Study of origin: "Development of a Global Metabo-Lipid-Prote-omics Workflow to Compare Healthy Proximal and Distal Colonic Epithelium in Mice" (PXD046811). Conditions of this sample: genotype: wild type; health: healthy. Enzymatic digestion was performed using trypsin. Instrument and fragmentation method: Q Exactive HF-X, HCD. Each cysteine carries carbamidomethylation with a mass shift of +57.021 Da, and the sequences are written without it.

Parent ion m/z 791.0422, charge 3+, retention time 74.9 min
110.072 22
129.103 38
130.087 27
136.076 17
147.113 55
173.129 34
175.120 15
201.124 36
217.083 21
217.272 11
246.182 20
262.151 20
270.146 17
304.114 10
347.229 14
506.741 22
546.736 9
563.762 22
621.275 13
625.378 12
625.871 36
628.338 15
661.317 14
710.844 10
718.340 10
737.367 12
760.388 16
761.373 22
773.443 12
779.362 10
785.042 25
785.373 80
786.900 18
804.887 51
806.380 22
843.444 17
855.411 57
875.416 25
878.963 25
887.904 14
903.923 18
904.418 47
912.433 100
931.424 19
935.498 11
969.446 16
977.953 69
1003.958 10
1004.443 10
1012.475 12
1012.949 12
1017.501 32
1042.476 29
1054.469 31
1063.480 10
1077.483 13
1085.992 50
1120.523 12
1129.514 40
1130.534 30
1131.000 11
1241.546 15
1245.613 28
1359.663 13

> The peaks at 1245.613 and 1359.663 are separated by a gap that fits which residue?
They sit 114.050 apart, and that matches asparagine (N) (residue mass 114.043).

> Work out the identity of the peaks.
y1: 147.113
y2: 246.182
y3: 347.229
y6: 760.388
y7: 875.416
y8: 1012.475
y8^2: 506.741
y9^2: 563.762
y10: 1241.546
y10^2: 621.275
b8: 904.418
b9: 1017.501
b11: 1245.613
b12: 1359.663
b14^2: 806.380
b15^2: 887.904
b16^2: 931.424
b17^2: 1012.949
b18^2: 1063.480
y1-H2O: 129.103
y1-NH3: 130.087
b17-H2O^2: 1003.958
b17-NH3^2: 1004.443
b18-H2O^2: 1054.469
precursor-H2O^3: 785.042
precursor-NH3^3: 785.373
internal TV-CO: 173.129
internal TV: 201.124
Imm-H: 110.072
Imm-Y: 136.076

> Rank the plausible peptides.
* GEAVRDFEIIDNHDYSYTVK, probability 99%

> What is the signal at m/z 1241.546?
That peak, m/z 1241.546, is y10: the last 10 residues (DNHDYSYTVK), charge 1+.

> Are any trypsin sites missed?
Cleavage did not occur after R5; the total is 1.

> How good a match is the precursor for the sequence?
We calculate m/z 791.0449, so the error is -3.4 ppm.

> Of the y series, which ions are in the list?
y1, y2, y3, y6, y7, y8, y9 and y10.